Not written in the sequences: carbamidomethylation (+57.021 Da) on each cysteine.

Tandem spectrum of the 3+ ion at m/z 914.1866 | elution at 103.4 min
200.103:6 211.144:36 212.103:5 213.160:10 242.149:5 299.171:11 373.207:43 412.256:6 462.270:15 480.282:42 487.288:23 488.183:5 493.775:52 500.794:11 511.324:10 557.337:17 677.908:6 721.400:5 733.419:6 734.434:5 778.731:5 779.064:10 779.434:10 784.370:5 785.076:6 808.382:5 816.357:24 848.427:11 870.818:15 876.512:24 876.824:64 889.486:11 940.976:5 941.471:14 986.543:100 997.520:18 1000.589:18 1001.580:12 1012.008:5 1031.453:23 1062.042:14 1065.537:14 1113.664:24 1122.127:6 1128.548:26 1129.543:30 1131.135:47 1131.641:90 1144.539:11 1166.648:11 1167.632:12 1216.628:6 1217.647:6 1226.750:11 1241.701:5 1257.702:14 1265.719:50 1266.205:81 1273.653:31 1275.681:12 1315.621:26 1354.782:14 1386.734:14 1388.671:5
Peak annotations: 487.288 = y5+; 721.400 = y7+; 889.486 = y9+; 986.543 = y10+; 493.775 = y10++; 1216.628 = y12+; 1273.653 = y13+; 1386.734 = y14+; 1131.135 = y23++; 1166.648 = y24++; 1265.719 = y26++; 211.144 = b2+; 480.282 = b5+; 733.419 = b8+; 1000.589 = b11+; 1113.664 = b12+; 1226.750 = b13+; 373.207 = y4-NH3+; 1122.127 = y23-H2O++; 462.270 = b5-H2O+; 1167.632 = b24-NH3++; 242.149 = int(LQ); 299.171 = int(QLG); 412.256 = int(LQLG); 1131.641 = y23++ isotope
Best match: LPPTAPGVGPLLLQLGTEPPAPHPGVSK
Match probability: 0.98
Modifications: none | Formula: C127H206N32O35 | Calculated mass: 2739.5323 Da | Source protein: SH3 and multiple ankyrin repeat domains protein 1 (SHANK1, Q9Y566) | Observed mass: 2739.538 Da | Stretches of unproven order: L1-P2, P3-T4, P6-V8, G9-L11, T17-E18, P20-A21, P22-H23, P24-K28

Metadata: Taxon: Homo sapiens. Sample details: strain: U2OS; treatment: hydroxyurea; time: 24 h; extract: His10-SUMO-2 conjugate purification (denaturing). Digestion enzyme: trypsin. Fragment ions were generated by HCD.